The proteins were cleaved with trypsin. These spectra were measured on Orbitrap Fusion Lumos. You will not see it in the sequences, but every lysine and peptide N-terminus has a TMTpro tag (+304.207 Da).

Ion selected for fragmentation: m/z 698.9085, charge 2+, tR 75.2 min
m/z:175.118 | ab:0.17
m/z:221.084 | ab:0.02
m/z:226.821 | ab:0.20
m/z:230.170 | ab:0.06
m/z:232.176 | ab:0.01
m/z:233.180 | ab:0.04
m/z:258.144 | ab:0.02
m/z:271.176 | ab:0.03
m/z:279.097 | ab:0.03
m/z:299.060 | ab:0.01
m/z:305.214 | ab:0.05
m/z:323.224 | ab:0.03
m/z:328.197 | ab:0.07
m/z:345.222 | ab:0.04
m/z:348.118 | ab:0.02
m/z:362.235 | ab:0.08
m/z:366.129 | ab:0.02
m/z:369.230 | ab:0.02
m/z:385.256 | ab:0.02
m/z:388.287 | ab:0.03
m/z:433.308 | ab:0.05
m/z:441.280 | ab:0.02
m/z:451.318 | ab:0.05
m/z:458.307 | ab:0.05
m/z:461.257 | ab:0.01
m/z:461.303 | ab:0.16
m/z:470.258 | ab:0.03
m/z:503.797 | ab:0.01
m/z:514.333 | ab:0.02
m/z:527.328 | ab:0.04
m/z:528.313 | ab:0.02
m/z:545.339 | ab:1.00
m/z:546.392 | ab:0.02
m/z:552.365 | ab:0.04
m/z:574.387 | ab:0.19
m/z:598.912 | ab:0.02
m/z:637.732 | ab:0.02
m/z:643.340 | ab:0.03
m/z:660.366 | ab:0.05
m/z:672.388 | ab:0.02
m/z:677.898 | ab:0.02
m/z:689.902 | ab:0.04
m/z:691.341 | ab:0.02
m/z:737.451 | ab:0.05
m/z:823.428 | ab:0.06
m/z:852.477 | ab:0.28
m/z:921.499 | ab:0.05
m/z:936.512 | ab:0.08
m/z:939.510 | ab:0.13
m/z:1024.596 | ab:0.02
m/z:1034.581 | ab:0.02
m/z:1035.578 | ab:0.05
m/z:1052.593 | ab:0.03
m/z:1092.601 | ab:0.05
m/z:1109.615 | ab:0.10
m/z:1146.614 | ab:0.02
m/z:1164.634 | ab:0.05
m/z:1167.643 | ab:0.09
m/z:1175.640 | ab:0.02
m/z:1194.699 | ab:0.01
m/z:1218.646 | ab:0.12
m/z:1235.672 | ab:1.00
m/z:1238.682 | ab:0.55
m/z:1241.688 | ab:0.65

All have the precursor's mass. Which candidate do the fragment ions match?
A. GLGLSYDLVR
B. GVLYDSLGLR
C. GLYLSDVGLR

Candidate B, GVLYDSLGLR.

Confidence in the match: firm, 99%
Fragment ions: 175.118 y1, 258.144 internal SLG, 271.176 y2-NH3, 279.097 internal YD, 305.214 whole tag, 328.197 y3-NH3, 345.222 y3, 348.118 internal YDS-H2O, 362.235 b1, 366.129 internal YDS, 433.308 a2, 441.280 y4-NH3, 458.307 y4, 461.303 b2, 527.328 y5-H2O, 528.313 y5-NH3, 545.339 y5, 546.392 a3, 574.387 b3, 643.340 y6-NH3, 660.366 y6, 689.902 prec-H2O++, 737.451 b4, 823.428 y7, 852.477 b5, 921.499 b6-H2O, 936.512 y8, 939.510 b6, 1024.596 a7, 1034.581 b7-H2O, 1035.578 y9, 1052.593 b7, 1109.615 b8